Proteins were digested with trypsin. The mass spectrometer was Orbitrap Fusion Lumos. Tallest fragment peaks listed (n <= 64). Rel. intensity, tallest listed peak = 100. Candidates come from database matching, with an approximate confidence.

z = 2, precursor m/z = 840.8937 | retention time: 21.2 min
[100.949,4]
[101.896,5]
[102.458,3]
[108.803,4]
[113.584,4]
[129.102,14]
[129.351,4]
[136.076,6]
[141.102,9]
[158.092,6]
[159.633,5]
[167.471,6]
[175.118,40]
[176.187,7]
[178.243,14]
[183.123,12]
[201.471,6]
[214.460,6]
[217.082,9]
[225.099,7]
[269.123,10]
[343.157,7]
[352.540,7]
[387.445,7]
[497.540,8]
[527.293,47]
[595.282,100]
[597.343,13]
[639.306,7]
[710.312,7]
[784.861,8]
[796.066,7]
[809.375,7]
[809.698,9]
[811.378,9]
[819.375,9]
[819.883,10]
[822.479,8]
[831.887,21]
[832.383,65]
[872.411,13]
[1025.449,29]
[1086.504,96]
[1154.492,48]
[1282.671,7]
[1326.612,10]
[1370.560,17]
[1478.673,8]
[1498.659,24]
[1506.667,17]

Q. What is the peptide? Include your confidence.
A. [+26.0157]-RKTDESEVDYQER
How sure: very likely
Other possibilities: none close

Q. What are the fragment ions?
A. 136.076 (immonium Y), 158.092 (y1-17), 175.118 (y1), 183.123 (b1), 217.082 (internal-TD), 527.293 (b4), 595.282 (y4), 639.306 (b5-17), 710.312 (y5), 809.375 (y6), 831.887 (precursor-18(2+)), 832.383 (precursor-17(2+)), 872.411 (b7), 1025.449 (y8), 1086.504 (b9), 1154.492 (y9), 1370.560 (y11), 1478.673 (a12), 1498.659 (y12), 1506.667 (b12)